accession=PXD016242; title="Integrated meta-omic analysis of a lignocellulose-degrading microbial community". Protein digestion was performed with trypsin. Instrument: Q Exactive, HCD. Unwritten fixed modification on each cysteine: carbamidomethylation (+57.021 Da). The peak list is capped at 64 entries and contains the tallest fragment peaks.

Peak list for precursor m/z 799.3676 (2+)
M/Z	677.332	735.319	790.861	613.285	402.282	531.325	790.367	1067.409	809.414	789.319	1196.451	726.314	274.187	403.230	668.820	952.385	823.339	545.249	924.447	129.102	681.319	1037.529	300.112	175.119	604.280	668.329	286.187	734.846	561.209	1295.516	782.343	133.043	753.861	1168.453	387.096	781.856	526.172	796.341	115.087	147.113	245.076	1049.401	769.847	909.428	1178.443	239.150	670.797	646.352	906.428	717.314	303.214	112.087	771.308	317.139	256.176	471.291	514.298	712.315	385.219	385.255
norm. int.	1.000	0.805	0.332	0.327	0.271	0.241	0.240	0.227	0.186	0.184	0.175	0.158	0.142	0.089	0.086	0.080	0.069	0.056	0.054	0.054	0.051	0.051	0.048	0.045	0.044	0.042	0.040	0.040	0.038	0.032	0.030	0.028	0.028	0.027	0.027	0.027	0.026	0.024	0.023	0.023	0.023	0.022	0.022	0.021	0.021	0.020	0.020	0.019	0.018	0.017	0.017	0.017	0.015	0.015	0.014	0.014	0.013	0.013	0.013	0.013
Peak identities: 147.113 y1, 303.214 y2, 402.282 y3, 531.325 y4, 646.352 y5, 809.414 y6, 924.447 y7, 1037.529 y8, 677.332 y10^2, 734.846 y11^2, 245.076 b2, 561.209 b4, 789.319 b6, 952.385 b7, 1067.409 b8, 1196.451 b9, 1295.516 b10, 726.314 b11^2, 129.102 y1-18, 286.187 y2-17, 385.255 y3-17, 514.298 y4-17, 906.428 y7-18, 668.329 y10-18^2, 668.820 y10-17^2, 387.096 b3-18, 771.308 b6-18, 1049.401 b8-18, 1178.443 b9-18, 717.314 b11-18^2, 1168.453 a9, 790.367 precursor-18^2, 790.861 precursor-17^2, 256.176 internal VR, 317.139 internal CR, 385.219 internal RID, 545.249 internal DCRI, 112.087 immonium R-17, 133.043 immonium C(cam)
ID: EDCRIDYDEVRK
ID confidence: confident, 99%
Mods: only the fixed ones
Calculated mass: 1596.7202 Da
Matched intensity: 68%
Bonds covered: 10 of 11
Protein: Serine hydroxymethyltransferase (glyA, A3DEB1)
Order taken from the database: C3-R4